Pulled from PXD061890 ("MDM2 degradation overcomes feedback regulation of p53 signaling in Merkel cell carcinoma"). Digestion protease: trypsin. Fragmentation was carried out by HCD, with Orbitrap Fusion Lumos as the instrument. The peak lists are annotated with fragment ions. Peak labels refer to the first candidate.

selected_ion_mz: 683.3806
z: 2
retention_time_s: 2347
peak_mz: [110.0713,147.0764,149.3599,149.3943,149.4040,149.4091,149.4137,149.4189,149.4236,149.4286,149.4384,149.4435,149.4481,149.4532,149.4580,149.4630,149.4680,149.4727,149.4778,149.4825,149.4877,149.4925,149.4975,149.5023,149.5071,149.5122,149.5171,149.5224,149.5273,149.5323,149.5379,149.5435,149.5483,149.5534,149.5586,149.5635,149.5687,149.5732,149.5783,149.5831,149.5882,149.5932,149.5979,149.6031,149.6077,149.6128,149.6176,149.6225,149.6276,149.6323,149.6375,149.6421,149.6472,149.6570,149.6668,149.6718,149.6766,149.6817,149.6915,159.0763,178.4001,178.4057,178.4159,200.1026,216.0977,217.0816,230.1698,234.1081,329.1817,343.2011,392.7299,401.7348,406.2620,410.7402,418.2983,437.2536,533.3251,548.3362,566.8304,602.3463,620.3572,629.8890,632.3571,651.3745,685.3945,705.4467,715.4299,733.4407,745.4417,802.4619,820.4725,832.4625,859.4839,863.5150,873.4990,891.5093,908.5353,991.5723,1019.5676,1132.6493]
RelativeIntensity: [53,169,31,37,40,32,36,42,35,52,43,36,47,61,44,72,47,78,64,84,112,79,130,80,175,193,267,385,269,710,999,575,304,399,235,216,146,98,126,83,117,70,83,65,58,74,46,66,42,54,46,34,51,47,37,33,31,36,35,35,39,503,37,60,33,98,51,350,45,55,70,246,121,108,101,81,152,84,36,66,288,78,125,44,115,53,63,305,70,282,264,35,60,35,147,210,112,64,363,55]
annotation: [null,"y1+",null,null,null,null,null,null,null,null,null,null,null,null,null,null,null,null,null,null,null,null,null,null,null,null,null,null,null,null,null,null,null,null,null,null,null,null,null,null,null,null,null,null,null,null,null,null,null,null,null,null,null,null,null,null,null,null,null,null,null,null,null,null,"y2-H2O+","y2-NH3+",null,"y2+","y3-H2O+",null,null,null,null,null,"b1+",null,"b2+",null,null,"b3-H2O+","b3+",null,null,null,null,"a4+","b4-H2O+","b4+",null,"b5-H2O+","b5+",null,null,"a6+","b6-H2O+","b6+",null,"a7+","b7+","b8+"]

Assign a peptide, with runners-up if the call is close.
#1 [TMTpro]-IDSLSAQLSQ	99%